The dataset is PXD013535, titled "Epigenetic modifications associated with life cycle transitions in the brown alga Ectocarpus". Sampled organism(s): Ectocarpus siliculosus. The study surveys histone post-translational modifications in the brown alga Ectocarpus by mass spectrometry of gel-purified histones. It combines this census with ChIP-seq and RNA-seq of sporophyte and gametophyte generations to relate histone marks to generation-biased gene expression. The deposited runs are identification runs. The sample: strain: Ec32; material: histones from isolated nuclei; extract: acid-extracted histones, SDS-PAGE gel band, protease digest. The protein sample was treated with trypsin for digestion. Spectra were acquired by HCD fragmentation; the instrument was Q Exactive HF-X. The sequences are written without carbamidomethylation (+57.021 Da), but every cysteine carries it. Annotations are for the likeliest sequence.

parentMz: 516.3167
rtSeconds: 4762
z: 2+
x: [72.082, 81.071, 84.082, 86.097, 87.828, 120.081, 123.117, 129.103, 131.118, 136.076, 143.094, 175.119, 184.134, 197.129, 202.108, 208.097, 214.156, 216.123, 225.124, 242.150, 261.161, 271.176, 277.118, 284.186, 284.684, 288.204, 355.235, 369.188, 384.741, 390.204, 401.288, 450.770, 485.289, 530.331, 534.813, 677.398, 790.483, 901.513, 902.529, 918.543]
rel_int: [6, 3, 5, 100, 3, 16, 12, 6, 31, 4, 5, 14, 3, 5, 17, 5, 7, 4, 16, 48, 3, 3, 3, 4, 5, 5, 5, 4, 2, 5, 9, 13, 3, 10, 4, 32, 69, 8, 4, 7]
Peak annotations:
mz,ion
86.097,immonium L/I
120.081,immonium F
175.119,y1+
214.156,a2+
225.124,b2-NH3+
242.150,b2+
261.161,int. LF
271.176,y2-NH3+
277.118,int. FE
288.204,y2+
355.235,b3+
390.204,int. LFE
401.288,y3+
450.770,y7-H2O++
530.331,y4+
677.398,y5+
790.483,y6+
901.513,y7-NH3+
918.543,y7+
Proposed peptide: IQLFEILR (99%)
Mods: none; Molecular formula: C49H82N12O12; Calculated monoisotopic mass: 1030.6175 Da; Precursor error: +1.3 ppm; Share of listed intensity explained: 74%; Taxon: Ectocarpus siliculosus